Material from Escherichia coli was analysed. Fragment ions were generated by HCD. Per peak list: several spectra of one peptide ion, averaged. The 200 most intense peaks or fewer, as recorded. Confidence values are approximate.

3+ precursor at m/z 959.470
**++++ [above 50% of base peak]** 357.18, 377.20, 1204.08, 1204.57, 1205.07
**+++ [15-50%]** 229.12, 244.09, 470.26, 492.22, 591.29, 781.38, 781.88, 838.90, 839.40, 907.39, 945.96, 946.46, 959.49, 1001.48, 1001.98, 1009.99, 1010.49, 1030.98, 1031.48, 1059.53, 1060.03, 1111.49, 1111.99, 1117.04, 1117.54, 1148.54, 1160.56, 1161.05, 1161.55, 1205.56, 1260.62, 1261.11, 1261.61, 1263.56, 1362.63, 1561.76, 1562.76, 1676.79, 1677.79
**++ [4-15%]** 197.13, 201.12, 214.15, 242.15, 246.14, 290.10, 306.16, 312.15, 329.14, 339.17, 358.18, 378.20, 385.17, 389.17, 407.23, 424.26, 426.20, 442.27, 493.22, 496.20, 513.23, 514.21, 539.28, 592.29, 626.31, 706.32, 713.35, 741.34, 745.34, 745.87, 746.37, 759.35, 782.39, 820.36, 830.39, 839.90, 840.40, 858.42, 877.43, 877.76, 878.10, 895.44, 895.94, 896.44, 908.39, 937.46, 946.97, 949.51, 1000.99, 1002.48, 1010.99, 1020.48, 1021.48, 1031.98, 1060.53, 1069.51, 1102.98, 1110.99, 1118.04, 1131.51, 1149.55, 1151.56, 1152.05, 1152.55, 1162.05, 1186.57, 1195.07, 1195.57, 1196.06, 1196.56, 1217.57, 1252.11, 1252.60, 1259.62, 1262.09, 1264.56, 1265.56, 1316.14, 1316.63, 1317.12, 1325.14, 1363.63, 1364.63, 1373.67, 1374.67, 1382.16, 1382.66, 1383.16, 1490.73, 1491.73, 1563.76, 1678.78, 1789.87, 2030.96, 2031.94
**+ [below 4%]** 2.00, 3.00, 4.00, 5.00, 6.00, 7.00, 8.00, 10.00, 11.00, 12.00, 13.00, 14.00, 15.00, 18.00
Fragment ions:
* 306.16 = y2
* 377.20 = y3
* 492.22 = y4
* 591.29 = y5
* 706.32 = y6
* 820.36 = y7
* 907.39 = y8
* 1020.48 = y9
* 1148.54 = y10
* 1263.56 = y11
* 1362.63 = y12
* 1490.73 = y13
* 745.87 = y13²⁺
* 1561.76 = y14
* 781.38 = y14²⁺
* 1676.79 = y15
* 838.90 = y15²⁺
* 1789.87 = y16
* 895.44 = y16²⁺
* 945.96 = y17²⁺
* 1009.99 = y18²⁺
* 1059.53 = y19²⁺
* 1117.04 = y20²⁺
* 1160.56 = y21²⁺
* 1204.08 = y22²⁺
* 1260.62 = y23²⁺
* 1382.16 = y25²⁺
* 229.12 = b2
* 357.18 = b3
* 470.26 = b4
* 759.35 = b7
* 858.42 = b8
* 1131.51 = y10-NH3
* 830.39 = y15-NH3²⁺
* 937.46 = y17-NH3²⁺
* 1000.99 = y18-H2O²⁺
* 1001.48 = y18-NH3²⁺
* 1151.56 = y21-H2O²⁺
* 1195.07 = y22-H2O²⁺
* 1252.11 = y23-NH3²⁺
* 1316.14 = y24-NH3²⁺
* 339.17 = b3-H2O
* 539.28 = b5-H2O
* 626.31 = b6-H2O
* 741.34 = b7-H2O
* 1069.51 = b10-H2O
* 201.12 = a2
* 442.27 = a4
* 214.15 = internal QL-CO
* 242.15 = internal QL
* 244.09 = internal DQ
* 290.10 = internal SSD
* 329.14 = internal NDV
* 389.17 = internal SSDV
* 358.18 = b3+i
* 378.20 = y3+i
* 493.22 = y4+i
* 592.29 = y5+i
* 746.37 = y13²⁺+i
* 781.88 = y14²⁺+i
* 782.39 = y14²⁺+2i
* 839.40 = y15²⁺+i
* 839.90 = y15²⁺+2i
* 840.40 = y15²⁺+3i
* 895.94 = y16²⁺+i
* 896.44 = y16²⁺+2i
* 908.39 = y8+i
* 946.46 = y17²⁺+i
* 946.97 = y17²⁺+2i
* 1001.98 = y18-NH3²⁺+i
* 1002.48 = y18-NH3²⁺+2i
* 1010.49 = y18²⁺+i
* 1010.99 = y18²⁺+2i
* 1021.48 = y9+i
* 1060.03 = y19²⁺+i
* 1060.53 = y19²⁺+2i
* 1117.54 = y20²⁺+i
* 1118.04 = y20²⁺+2i
* 1149.55 = y10+i
* 1152.05 = y21-H2O²⁺+i
* 1152.55 = y21-H2O²⁺+2i
* 1161.05 = y21²⁺+i
* 1161.55 = y21²⁺+2i
* 1162.05 = y21²⁺+3i
* 1195.57 = y22-H2O²⁺+i
* 1196.06 = y22-H2O²⁺+2i
* 1196.56 = y22-H2O²⁺+3i
* 1204.57 = y22²⁺+i
* 1205.07 = y22²⁺+2i
* 1205.56 = y22²⁺+3i
* 1252.60 = y23-NH3²⁺+i
* 1261.11 = y23²⁺+i
* 1261.61 = y23²⁺+2i
* 1262.09 = y23²⁺+3i
* 1264.56 = y11+i
* 1265.56 = y11+2i
* 1316.63 = y24-NH3²⁺+i
* 1317.12 = y24-NH3²⁺+2i
* 1363.63 = y12+i
* 1364.63 = y12+2i
* 1382.66 = y25²⁺+i
* 1383.16 = y25²⁺+2i
* 1491.73 = y13+i
* 1562.76 = y14+i
* 1563.76 = y14+2i
* 1677.79 = y15+i
* 1678.78 = y15+2i
Interpretation: IDQLSSDVQTLN(+0.98)AKVDQLSNDVN(+0.98)AMR (confidence 99%)
Calculated monoisotopic mass: 2875.3869 Da
Explained intensity: 85%
Cleavages seen: 24 of 25
Taxon: Escherichia coli